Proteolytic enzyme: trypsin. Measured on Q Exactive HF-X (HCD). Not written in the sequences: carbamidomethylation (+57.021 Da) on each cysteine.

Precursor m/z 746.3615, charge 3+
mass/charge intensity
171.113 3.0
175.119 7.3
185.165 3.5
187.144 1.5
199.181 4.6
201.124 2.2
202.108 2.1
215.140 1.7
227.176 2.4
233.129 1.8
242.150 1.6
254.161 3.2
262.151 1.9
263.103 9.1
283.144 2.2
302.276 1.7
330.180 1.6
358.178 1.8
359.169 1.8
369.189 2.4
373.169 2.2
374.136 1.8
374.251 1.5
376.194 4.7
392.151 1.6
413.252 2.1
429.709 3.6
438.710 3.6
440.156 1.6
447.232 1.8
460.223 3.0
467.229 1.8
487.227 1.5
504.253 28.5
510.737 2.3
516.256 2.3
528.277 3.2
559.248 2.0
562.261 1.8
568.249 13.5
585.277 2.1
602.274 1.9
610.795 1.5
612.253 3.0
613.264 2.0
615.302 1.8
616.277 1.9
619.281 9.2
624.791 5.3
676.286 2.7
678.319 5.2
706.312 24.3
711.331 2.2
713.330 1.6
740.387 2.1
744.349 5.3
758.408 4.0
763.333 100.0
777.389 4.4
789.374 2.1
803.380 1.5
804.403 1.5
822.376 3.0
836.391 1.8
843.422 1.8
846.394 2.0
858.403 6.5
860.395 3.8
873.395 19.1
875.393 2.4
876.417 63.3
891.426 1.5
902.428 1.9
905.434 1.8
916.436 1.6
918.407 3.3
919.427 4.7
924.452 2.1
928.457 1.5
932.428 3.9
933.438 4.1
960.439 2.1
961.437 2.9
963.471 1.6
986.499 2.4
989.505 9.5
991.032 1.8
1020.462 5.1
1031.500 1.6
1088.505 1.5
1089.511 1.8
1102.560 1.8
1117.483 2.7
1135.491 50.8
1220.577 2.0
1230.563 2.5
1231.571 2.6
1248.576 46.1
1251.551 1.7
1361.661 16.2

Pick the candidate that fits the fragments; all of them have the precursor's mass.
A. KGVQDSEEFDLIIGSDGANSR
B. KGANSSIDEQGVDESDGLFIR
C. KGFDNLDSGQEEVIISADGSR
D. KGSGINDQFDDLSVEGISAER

Candidate A.

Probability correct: 99%
Fragment assignments: 171.113 internal-IG; 175.119 y1; 199.181 internal-LI-28; 227.176 internal-LI; 262.151 y2; 263.103 internal-FD; 359.169 y3-17; 373.169 y8-18^2+; 376.194 y3; 413.252 b4; 429.709 y9-18^2+; 438.710 y9^2+; 447.232 y4; 487.227 y5-17; 504.253 y5; 510.737 b9^2+; 528.277 b5; 559.248 b10-18^2+; 568.249 b10^2+; 616.277 b11-17^2+; 619.281 y6; 624.791 b11^2+; 706.312 y7; 744.349 b7; 763.333 y8; 803.380 y15-17^2+; 846.394 y16-18^2+; 858.403 y9-18; 873.395 b8; 876.417 y9; 989.505 y10; 1020.462 b9; 1117.483 b10-18; 1135.491 b10; 1220.577 a11; 1230.563 b11-18; 1231.571 b11-18 13C; 1248.576 b11; 1361.661 b12